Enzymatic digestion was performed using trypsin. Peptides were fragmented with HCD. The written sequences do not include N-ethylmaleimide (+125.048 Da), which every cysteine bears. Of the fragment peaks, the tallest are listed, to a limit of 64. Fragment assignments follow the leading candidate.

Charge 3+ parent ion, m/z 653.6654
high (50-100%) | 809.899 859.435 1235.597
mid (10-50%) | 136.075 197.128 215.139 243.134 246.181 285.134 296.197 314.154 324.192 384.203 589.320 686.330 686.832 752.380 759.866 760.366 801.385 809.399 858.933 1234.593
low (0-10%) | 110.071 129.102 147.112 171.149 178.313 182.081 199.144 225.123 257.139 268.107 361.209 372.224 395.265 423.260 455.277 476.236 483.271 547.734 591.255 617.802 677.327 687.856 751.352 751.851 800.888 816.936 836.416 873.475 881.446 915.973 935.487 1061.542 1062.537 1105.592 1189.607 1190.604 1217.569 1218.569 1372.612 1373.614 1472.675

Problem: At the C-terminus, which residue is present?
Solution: Lysine, written K.

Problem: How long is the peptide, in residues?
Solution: It contains 16 residues.

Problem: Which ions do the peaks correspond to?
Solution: 110.07 imm H; 129.10 y_1-H2O; 136.08 imm Y; 147.11 y_1; 171.15 int VV-CO; 199.14 int VV; 215.14 a_2; 225.12 b_2-H2O; 243.13 b_2; 246.18 y_2; 257.14 int FH-CO; 285.13 int FH; 324.19 b_3-H2O; 361.21 y_3; 384.20 int VFH; 423.26 b_4-H2O; 476.24 y_4; 483.27 int VVFH; 589.32 y_5; 617.80 y_10^2; 677.33 b_11-NH3^2; 686.33 y_11^2; 686.83 y_11^2+i; 751.35 y_12-NH3^2; 751.85 y_12-NH3^2+i; 752.38 y_6; 759.87 y_12^2; 800.89 y_13-NH3^2; 809.40 y_13^2; 858.93 y_14^2; 1061.54 b_9-H2O; 1062.54 b_9-H2O+i; 1189.61 b_10-H2O; 1190.60 b_10-H2O+i; 1217.57 y_10-NH3; 1218.57 y_10-NH3+i; 1234.59 y_10; 1235.60 y_10+i

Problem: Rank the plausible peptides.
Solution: ELVVFHPEQQYLDDVK
Confidence in the match: confident, 99%

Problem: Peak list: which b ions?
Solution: b2.

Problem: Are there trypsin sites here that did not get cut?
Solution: There are none.

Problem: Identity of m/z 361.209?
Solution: What appears at m/z 361.209 is y_3, namely the last 3 residues (DVK), charge 1+.

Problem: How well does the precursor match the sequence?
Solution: The calculated m/z is 653.6668, so the error is -2.1 ppm.